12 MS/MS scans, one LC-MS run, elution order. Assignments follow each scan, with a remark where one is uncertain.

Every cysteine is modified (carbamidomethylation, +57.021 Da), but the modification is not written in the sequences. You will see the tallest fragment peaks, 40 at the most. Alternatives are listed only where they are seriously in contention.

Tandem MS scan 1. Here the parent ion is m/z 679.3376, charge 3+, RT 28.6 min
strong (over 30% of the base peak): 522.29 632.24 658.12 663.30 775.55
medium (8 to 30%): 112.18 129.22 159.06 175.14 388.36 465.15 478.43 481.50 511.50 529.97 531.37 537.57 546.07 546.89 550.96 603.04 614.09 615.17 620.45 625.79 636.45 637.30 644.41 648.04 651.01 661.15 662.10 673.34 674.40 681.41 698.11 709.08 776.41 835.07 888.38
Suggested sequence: AAPQHDPSGTWLTQDGKAR (fairly high, 90%)
Chemical formula: C87H134N28O29; Matched intensity: 37%
Peaks accounted for:
ion	m/z
Imm-W	159.06
y1	175.14
y7++	388.36
y14+++	511.50
b6	620.45
y17+++	632.24
y6	674.40
y13++	709.08
y7	775.55
y7 13C	776.41
y15++	835.07
y8	888.38

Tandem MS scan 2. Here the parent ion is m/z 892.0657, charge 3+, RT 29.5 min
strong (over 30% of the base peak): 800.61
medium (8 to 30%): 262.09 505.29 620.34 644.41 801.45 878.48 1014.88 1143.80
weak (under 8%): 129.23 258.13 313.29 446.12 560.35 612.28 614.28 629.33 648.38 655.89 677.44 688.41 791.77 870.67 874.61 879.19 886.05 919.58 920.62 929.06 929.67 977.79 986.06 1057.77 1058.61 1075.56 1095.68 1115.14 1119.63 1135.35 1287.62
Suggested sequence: AGEMGGGSGNTGVPGASPAAEGNKN(deam)QDSR (fairly high, 90%)
Chemical formula: C104H168N36O45S; Matched intensity: 68%
Peaks accounted for:
ion	m/z
b2	129.23
b3	258.13
y2	262.09
b5	446.12
y4	505.29
b7	560.35
y5	620.34
b8-H2O	629.33
y12++	644.41
y16++	800.61
y18++ or b21++	878.48
y19++	929.06
y20++	986.06
y21++	1014.88
b13	1075.56
y24++	1115.14
y10	1119.63
y25++	1143.80
y12	1287.62

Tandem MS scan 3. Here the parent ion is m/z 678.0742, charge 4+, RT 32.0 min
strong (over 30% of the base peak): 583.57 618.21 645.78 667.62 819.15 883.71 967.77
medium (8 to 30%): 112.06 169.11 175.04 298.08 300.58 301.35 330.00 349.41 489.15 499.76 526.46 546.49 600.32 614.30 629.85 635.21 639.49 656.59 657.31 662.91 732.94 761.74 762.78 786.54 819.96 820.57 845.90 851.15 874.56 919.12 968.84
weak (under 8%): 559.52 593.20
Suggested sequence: GTPASCTTPAEN(deam)GMVVHTQTDKLHR (fairly high, 85%)
Chemical formula: C111H181N35O40S2; Matched intensity: 64%; Source protein: Formate dehydrogenase subunit alpha (BK022_05315, A0A1S1P3A3)
Peaks accounted for:
ion	m/z
y1	175.04
y12+++	489.15
y8++	499.76
y14+++	546.49
y9-H2O++	559.52
b13-H2O++	614.30
y10++	618.21
y17+++	645.78
b7-H2O	657.31
y11++	667.62
y12++	732.94
y13++	761.74
y14++	819.15
b24+++	845.90
y23+++	851.15
y15-H2O++	874.56
y15++	883.71
y16++	919.12
y17++	967.77

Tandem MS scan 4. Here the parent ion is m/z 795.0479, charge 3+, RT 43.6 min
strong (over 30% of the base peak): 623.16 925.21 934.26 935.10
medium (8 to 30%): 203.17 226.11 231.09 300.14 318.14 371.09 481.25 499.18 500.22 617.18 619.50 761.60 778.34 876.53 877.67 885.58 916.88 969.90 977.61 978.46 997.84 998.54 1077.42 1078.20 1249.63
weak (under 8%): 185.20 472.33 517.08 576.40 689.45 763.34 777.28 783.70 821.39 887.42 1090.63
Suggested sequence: TESAGAPQTYESAITN(deam)GKGDSIGK (high, 98%)
Chemical formula: C99H159N27O41; Matched intensity: 66%
Peaks accounted for:
ion	m/z
a2	203.17
b2	231.09
b3-H2O or y3-NH3	300.14
b3	318.14
b4-H2O	371.09
b6-H2O	499.18
b6	517.08
y6	576.40
y18+++	623.16
y8 or y23+++	761.60
y16++	821.39
y9	876.53
y9 13C	877.67
y17++	885.58
y18-H2O++	925.21
y18++	934.26
y19++	969.90
y10	977.61
y10 13C	978.46
y20++	997.84
y22++	1077.42

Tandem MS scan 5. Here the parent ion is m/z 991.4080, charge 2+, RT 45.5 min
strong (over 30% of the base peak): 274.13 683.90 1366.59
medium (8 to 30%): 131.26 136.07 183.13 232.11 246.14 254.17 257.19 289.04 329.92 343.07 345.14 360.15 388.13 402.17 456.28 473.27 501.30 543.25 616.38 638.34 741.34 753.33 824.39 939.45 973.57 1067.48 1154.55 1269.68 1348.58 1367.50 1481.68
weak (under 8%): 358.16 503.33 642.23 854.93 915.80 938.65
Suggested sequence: LCAGVDPN(deam)SQDADACMTR (high, 98%)
Chemical formula: C76H124N24O32S3; Matched intensity: 69%; Source protein: 3',5'-cyclic-nucleotide phosphodiesterase (KEC54_04695, A0A1P8QJZ2)
Peaks accounted for:
ion	m/z
a2	246.14
b2-NH3	257.19
b2	274.13
b3	345.14
b4	402.17
a5	473.27
b5	501.30
b6	616.38
y5	638.34
y12++	683.90
y13++	741.34
y6	753.33
y7	824.39
y16++	854.93
y8	939.45
y9	1067.48
y10	1154.55
y11	1269.68
y12-H2O	1348.58
y12	1366.59
y12 13C	1367.50
y13	1481.68

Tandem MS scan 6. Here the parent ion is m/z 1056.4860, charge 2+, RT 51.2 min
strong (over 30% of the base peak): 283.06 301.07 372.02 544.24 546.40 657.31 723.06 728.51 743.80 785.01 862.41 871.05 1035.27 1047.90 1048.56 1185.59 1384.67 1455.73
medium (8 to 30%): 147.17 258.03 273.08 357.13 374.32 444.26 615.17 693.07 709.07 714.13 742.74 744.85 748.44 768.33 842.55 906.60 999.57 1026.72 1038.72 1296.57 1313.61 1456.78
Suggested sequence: (carb)-GSLAGDLAAQGEHNSDGDVQK (fairly high, 90%)
Chemical formula: C84H134N28O36; Matched intensity: 58%; Source protein: Fructose-1,6-bisphosphatase class 1 (fbp, A9W1C8)
Peaks accounted for:
ion	m/z
y1	147.17
a3	273.08
b3	301.07
y3	374.32
b6	544.24
y5	546.40
b7 or y12++	657.31
y13++	693.07
b8 or y14++	728.51
y7	748.44
y15++	785.01
y16++	842.55
y8	862.41
y17++	871.05
y18++	906.60
y9	999.57
parent-H2O++	1047.90
y11	1185.59
y12-NH3	1296.57
y12	1313.61
y13	1384.67
y14	1455.73
y14 13C	1456.78

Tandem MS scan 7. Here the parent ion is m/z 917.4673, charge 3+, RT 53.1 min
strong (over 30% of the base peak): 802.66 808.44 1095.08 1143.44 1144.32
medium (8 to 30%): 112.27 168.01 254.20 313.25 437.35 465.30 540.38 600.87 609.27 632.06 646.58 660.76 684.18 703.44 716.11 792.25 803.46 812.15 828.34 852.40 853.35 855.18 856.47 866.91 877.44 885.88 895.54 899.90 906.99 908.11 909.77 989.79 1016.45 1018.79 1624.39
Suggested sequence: TLIHPN(deam)QLEPANTSFAPTEEEVRR (low, 40%) or TLIHPNQ(deam)LEPANTSFAPTEEEVRR (very low, 15%)
The peaks do not settle the modification site.
Peaks accounted for under the best match:
ion	m/z
y2-H2O	313.25
a4	437.35
b4	465.30
y11++	660.76
b13++	716.11
y21-H2O+++	802.66
y21+++	808.44
y15++	852.40
b17-H2O++ or y16-H2O++	908.11
y19++	1095.08
y20++	1143.44

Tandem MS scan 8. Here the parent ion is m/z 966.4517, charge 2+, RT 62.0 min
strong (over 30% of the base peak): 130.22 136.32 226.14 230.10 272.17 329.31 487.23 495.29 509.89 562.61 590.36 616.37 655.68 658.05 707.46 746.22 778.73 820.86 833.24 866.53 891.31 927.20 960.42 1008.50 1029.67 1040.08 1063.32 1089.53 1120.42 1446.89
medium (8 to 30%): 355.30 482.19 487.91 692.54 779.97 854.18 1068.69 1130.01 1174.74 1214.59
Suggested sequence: SANDVACAIGENIAGSEPR via the M+1 peak (low, 60%)
Peaks accounted for:
ion	m/z
y2	272.17
b5	487.23
y6	616.37
y10	1029.67

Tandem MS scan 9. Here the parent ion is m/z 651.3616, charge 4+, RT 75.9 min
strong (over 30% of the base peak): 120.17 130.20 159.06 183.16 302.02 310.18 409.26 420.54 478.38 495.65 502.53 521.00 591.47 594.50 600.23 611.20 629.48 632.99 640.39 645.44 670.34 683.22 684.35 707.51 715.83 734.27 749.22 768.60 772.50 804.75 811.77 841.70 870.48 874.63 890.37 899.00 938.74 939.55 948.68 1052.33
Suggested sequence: GKPIVVLVN(deam)GGAASASEIVAGALQDHK (low, 40%)
Peaks accounted for:
ion	m/z
b6	594.50
b14++ or y20+++	632.99
y5	640.39
b7	707.51
y15++	749.22
y7	768.60
y18++	841.70
y19++	899.00
y9	938.74
y20++	948.68

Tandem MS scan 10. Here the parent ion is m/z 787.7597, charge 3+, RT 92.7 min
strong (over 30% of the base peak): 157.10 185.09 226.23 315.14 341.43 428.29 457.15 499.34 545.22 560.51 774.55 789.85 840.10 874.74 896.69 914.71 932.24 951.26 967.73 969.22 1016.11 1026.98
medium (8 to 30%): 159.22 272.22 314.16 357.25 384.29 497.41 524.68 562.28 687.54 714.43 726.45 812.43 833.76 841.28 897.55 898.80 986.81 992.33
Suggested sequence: (carb)-SLALAAITGNAAHIIATDADPRR (fairly high, 85%)
Chemical formula: C100H169N33O33; Matched intensity: 51%
Peaks accounted for:
ion	m/z
y1-H2O	157.10
y4++	272.22
y2-NH3	314.16
b3	315.14
y3 or b4	428.29
b5	499.34
y16+++	560.51
y15++	789.85
y7-H2O	812.43
y16++	840.10
b18++	874.74
y17++	896.69
y18++	932.24
y19++ or b20++	967.73
b21++	1016.11

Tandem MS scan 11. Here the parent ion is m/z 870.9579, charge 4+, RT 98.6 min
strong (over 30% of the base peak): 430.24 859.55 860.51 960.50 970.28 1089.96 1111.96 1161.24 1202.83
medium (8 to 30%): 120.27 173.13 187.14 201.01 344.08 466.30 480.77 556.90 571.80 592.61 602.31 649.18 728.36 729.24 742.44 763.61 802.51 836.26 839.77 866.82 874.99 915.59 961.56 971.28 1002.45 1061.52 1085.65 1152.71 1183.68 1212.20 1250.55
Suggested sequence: LTFVN(deam)GHLVASLSDLDRVPEGVTVTPLNEAMGK (low, 40%)
Peaks accounted for:
ion	m/z
Imm-F	120.27
a2 or y2-NH3	187.14
b3-H2O	344.08
y8++	430.24
y9++	480.77
y6	649.18
b14++	728.36
a7	742.44
y8	859.55
y8 13C	860.51
b25+++	874.99
y9	960.50
y9 13C	961.56
b18++	970.28
y31+++	1089.96
b21++	1111.96
b22++	1161.24
b23-H2O++	1202.83
y24++	1250.55

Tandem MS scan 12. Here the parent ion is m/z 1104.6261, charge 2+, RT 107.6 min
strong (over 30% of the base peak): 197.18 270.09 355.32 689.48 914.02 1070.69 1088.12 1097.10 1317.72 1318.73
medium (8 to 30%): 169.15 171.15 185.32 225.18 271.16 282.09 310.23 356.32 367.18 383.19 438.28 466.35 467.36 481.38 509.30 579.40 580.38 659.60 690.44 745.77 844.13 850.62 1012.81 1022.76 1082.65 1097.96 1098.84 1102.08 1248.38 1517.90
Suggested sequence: IGVIPVIGAAPVFVAN(deam)GEGWLK (very low, 30%)
Peaks accounted for:
ion	m/z
b2	171.15
b3	270.09
a4	355.32
b4	383.19
b6	579.40
y12++	659.60
y6	689.48
y12	1317.72
y12 13C	1318.73

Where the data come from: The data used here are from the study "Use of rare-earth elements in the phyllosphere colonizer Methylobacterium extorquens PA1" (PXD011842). Species of origin: Methylorubrum extorquens PA1. Conditions of this sample: strain: PA1; material: bacterial cells. Protease used: trypsin. Which instrument and fragmentation? Orbitrap Fusion and HCD. Fragment tolerance: 0.5 m/z.